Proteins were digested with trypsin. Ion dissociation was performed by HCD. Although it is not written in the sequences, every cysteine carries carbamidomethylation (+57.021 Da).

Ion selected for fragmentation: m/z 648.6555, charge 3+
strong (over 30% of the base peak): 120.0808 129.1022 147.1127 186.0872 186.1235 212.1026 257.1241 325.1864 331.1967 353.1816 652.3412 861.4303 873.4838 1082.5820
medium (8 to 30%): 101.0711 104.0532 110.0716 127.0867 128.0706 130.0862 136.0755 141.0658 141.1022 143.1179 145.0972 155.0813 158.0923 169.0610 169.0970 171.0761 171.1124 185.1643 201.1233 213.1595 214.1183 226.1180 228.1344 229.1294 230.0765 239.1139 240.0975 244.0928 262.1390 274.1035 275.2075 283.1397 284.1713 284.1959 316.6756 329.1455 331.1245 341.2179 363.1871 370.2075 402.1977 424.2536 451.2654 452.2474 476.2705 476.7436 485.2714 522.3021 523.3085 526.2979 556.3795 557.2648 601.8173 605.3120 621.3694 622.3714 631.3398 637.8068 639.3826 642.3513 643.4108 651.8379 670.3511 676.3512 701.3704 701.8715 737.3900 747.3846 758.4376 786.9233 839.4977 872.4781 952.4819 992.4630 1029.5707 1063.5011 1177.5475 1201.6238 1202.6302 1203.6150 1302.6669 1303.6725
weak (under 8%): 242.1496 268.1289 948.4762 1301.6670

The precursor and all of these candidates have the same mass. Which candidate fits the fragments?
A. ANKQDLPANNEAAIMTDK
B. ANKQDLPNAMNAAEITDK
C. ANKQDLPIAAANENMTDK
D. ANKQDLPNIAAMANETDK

Answer: B
Per candidate, the matched b and y ions number 11 for A, 17 for B, 9 for C and 9 for D.

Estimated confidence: 0.99
Matched peaks:
101.0711,immonium Q
104.0532,immonium M
129.1022,y1-H2O
130.0862,y1-NH3
147.1127,y1
158.0923,a2
169.0610,b2-NH3
186.0872,b2
257.1241,internal NAA
262.1390,y2
283.1397,internal PNA
325.1864,internal LPN
363.1871,y3
476.2705,y4
476.7436,b9++
485.2714,internal KQDL
557.2648,b5
605.3120,y5
637.8068,y12++
642.3513,a6
652.3412,b6-H2O
670.3511,b6
676.3512,y6
747.3846,y7
861.4303,y8
952.4819,b9
992.4630,y9
1063.5011,y10
1177.5475,y11